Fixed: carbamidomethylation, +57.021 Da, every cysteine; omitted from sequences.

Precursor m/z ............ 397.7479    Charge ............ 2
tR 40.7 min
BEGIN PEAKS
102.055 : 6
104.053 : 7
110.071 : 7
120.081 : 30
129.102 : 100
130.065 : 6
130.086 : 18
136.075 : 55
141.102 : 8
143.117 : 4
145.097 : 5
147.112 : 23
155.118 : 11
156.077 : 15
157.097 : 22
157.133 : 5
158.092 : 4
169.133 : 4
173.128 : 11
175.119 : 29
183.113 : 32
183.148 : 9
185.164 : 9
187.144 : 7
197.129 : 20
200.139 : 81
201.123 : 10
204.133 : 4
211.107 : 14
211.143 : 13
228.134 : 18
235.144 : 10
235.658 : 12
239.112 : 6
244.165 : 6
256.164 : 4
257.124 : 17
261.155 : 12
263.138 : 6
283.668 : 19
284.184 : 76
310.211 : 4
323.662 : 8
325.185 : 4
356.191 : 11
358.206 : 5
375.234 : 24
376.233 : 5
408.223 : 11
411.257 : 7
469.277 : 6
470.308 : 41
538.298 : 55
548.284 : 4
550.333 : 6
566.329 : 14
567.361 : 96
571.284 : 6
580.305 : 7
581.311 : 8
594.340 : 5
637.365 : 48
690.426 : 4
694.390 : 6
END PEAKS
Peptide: NLPPVVR 0.35
Measured neutral mass: 793.481 Da
Peak identities: 158.092 -> y(1)-NH3; 175.119 -> y(1); 200.139 -> a(2); 211.107 -> b(2)-NH3; 228.134 -> b(2); 235.658 -> y(4) 2+; 284.184 -> y(5) 2+; 325.185 -> b(3); 470.308 -> y(4); 550.333 -> y(5)-NH3; 567.361 -> y(5)

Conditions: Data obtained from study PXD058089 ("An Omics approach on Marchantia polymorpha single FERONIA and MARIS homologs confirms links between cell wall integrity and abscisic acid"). Source organism: Marchantia polymorpha. Recorded for this sample: run type: fraction series; material: thallus with rhizoids; pooled conditions: Tak-1, Tak-2, Mpfer-1, Mpmri-1; extract: strong cation exchange fractionation; fraction: SCX fraction 7. Enzyme used for proteolysis: trypsin. The spectra come from Q Exactive Plus, and fragmentation was by HCD.